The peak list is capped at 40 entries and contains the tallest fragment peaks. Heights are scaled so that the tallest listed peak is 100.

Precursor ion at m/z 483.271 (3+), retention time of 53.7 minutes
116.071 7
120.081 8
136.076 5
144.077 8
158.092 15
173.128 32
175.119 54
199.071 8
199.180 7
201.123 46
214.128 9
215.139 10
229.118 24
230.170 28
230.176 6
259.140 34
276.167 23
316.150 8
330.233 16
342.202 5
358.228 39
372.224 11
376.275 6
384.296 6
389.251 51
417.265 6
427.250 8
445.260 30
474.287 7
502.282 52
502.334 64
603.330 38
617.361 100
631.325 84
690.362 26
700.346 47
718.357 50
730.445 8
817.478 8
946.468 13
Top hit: [+229.1629]-QSGESIDIITR
Posterior probability: 0.99
Monoisotopic mass: 1446.7881 Da | Backbone bonds with an ion: 10 of 10 | Organism: Homo sapiens | Measured neutral mass: 1446.791 Da | Residues whose order the peaks leave open: none
Annotation: y1-NH3 = 158.092, int(SI-CO) = 173.128, y1 = 175.119, int(SI) = 201.123, int(IT) = 215.139, int(ID) = 229.118, whole tag = 230.170, y2-NH3 = 259.140, y2 = 276.167, int(SID) = 316.150, a1 = 330.233, int(IDI) = 342.202, b1 = 358.228, y3-NH3 = 372.224, y3 = 389.251, a2 = 417.265, b2-H2O = 427.250, b2 = 445.260, a3 = 474.287, b3 = 502.282, y4 = 502.334, a4 = 603.330, y5 = 617.361, b4 = 631.325, a5 = 690.362, b5-H2O = 700.346, b5 = 718.357, y6 = 730.445, y7 = 817.478, b7 = 946.468

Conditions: The sample derives from Homo sapiens. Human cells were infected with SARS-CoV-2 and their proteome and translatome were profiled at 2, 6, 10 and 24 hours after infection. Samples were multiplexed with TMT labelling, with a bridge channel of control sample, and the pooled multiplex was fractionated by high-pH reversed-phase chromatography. Protease used: trypsin. Spectra were acquired by HCD fragmentation; the instrument was Q Exactive HF.